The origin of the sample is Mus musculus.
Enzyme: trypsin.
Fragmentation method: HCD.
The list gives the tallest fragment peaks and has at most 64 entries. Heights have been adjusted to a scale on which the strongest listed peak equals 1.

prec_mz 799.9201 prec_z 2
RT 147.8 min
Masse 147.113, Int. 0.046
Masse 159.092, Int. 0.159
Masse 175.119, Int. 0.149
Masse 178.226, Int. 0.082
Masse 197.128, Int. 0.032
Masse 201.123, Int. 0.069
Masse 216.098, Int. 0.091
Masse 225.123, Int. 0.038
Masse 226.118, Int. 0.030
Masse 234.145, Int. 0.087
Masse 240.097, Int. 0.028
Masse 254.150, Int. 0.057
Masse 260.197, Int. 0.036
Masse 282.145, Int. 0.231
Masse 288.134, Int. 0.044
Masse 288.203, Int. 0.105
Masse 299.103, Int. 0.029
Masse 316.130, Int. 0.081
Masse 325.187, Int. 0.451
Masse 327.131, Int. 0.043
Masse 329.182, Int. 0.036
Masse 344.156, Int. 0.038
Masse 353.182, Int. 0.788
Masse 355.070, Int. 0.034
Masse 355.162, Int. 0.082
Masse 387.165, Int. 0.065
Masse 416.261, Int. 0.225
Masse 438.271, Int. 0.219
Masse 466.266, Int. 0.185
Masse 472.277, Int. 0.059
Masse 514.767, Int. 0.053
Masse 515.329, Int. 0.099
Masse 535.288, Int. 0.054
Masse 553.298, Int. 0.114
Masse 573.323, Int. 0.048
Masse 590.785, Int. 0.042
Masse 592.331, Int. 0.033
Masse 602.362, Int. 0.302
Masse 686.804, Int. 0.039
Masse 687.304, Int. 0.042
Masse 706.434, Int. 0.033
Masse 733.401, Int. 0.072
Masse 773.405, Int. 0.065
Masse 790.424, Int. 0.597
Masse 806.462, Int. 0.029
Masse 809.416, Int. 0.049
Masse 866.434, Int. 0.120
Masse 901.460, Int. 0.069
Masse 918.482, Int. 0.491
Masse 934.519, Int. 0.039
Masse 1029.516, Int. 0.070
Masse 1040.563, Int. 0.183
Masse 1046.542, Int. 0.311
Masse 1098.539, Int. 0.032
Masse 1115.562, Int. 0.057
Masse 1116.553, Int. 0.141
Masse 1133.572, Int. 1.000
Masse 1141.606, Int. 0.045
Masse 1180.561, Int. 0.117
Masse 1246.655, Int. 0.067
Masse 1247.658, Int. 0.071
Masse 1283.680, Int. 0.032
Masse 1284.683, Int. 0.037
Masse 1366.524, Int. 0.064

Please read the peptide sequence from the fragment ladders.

Precursor at m/z 799.9201 and 2+, hence neutral mass 1597.826 Da.

y ions in order from the C-terminus, measured from water plus a proton (19.018):
y1 175.119: +156.101 = R
y2 288.203: +113.084 = L/I
y3 416.261: +128.058 = Q
y4 515.329: +99.068 = V
y5 602.362: +87.033 = S
y6 733.401: +131.039 = M
y7 790.424: +57.023 = G
y8 918.482: +128.058 = Q
y9 1046.542: +128.060 = Q
y10 1133.572: +87.030 = S
y11 1246.655: +113.083 = L/I
The whole peptide (MH+) lies 352.18 above the last y ion, matching an unread stretch

b series read N-terminus first; origin at a proton (1.007):
b? 225.123: +224.116 = an unread stretch
b? 282.145: +57.022 = G
b? 353.182: +71.037 = A
b? 466.266: +113.084 = L/I
b? 553.298: +87.032 = S
b? 809.416: +256.118 = maybe Q + Q
b? 866.434: +57.018 = G

Combined: {224.116}GALSQQGMSVQLR. These steps give only the mass of each gap. L = Leu or Ile.

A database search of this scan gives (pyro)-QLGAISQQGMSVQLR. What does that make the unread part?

(pyro)-QL accounts for the 224.116 gap (calc. 224.116).
Its calculated mass is 1597.825 Da, and the precursor gives 1597.826.

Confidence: 99%
Annotated peaks:
- 1133.572: y10
- 353.182: b4
- 790.424: y7
- 918.482: y8
- 325.187: a4
- 1046.542: y9
- 602.362: y5
- 282.145: b3
- 416.261: y3
- 438.271: a5
- 466.266: b5
- 175.119: y1
- 1116.553: y10-NH3
- 866.434: b9
- 553.298: b6
- 288.203: y2
- 515.329: y4
- 216.098: int SQ
- 733.401: y6
- 1247.658: y11 13C
- 1029.516: y9-NH3
- 901.460: y8-NH3
- 201.123: int IS
- 1246.655: y11
- 254.150: a3
- 1115.562: y10-H2O
- 535.288: b6-H2O
- 514.767: y9-H2O++
- 809.416: b8
- 344.156: int SQQ
- 225.123: b2
- 329.182: int ISQ
- 197.128: a2